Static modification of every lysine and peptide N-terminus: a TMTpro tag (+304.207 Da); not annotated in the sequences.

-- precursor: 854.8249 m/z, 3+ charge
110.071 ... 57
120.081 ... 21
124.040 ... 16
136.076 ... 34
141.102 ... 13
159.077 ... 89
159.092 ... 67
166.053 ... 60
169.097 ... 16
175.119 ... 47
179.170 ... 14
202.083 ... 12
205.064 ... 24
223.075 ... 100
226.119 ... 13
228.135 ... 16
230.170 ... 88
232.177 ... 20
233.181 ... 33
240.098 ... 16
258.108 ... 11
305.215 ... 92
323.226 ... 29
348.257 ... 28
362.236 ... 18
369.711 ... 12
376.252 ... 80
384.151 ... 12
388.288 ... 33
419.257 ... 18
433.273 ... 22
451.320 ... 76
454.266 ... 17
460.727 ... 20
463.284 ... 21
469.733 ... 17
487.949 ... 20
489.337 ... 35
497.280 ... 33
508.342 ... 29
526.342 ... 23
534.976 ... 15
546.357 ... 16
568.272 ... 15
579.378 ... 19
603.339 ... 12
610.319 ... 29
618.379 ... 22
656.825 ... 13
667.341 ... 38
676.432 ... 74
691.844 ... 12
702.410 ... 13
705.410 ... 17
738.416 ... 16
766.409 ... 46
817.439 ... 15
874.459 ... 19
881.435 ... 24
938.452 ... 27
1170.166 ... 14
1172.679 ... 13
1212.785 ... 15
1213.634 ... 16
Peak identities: 451.320 = y1; 1212.785 = y5; 376.252 = b1; 489.337 = b2; 618.379 = b3; 705.410 = b4; 348.257 = a1; 305.215 = intact tag
First choice: AIESM[Oxidation]EQQLSELKK - strong
Modified residues: oxidation on M5; Molecular formula: C93[13C]21H195N21[15N]6O35S; Calculated monoisotopic mass: 2561.4556 Da; Intensity explained: 19%; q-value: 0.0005; Source protein: Nucleoprotein TPR (TPR, P12270); Protein positions: 1025-1038; Neutral mass: 2561.453 Da; Residues whose order the peaks leave open: M5-L9, S10-K13

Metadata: The sample was obtained from Homo sapiens. Recorded for this sample: strain: LNCaP; material: nuclear lysate. Digestion of the proteins employed trypsin. The measurements used Orbitrap Exploris 480 as the mass spectrometer and HCD for fragmentation.